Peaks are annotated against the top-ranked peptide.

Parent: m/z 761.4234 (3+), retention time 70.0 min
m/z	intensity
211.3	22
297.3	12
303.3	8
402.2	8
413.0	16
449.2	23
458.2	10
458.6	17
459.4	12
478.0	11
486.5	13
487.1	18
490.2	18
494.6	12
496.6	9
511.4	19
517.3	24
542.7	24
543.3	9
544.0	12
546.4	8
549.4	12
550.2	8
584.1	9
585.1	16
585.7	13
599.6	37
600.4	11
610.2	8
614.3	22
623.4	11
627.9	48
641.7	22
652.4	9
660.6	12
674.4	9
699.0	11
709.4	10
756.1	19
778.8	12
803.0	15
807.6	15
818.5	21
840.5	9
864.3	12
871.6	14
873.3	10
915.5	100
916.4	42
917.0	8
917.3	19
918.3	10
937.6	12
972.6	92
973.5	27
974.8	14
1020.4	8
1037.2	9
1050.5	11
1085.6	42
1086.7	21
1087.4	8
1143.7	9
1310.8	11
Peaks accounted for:
m/z 490.2: y(4)
m/z 660.6: y(6)
m/z 818.5: y(8)
m/z 915.5: y(9)
m/z 458.2: y(9)++
m/z 972.6: y(10)
m/z 1085.6: y(11)
m/z 543.3: y(11)++
m/z 778.8: y(15)++
m/z 211.3: b(2)
m/z 937.6: b(9)
m/z 1050.5: b(10)
m/z 599.6: b(11)++
m/z 1310.8: b(12)
m/z 840.5: b(17)++
m/z 402.2: y(3)-NH3
m/z 709.4: b(7)-H2O
m/z 803.0: b(16)-H2O++
m/z 600.4: a(6)
m/z 413.0: b(8)++ or b(4)
m/z 916.4: y(9) 13C
m/z 973.5: y(10) 13C
m/z 1086.7: y(11) 13C
Interpretation: LPSDSKVPIIM(+15.99)IGPGTGLAPFR
Certainty: secure
PTMs: oxidation on M11; Share of listed intensity explained: 50%; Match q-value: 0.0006; Measured neutral mass: 2281.248 Da

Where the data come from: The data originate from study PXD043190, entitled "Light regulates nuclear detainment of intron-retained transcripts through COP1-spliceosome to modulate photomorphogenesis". Taxon: Arabidopsis thaliana. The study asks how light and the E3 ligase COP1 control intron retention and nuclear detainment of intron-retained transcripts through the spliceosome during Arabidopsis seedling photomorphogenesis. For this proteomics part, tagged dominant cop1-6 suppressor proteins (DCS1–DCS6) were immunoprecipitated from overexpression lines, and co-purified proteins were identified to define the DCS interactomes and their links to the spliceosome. Proteins were subjected to digestion with trypsin. MS instrument: Orbitrap Fusion | fragmentation: HCD. Fragment tolerance: 0.5 m/z.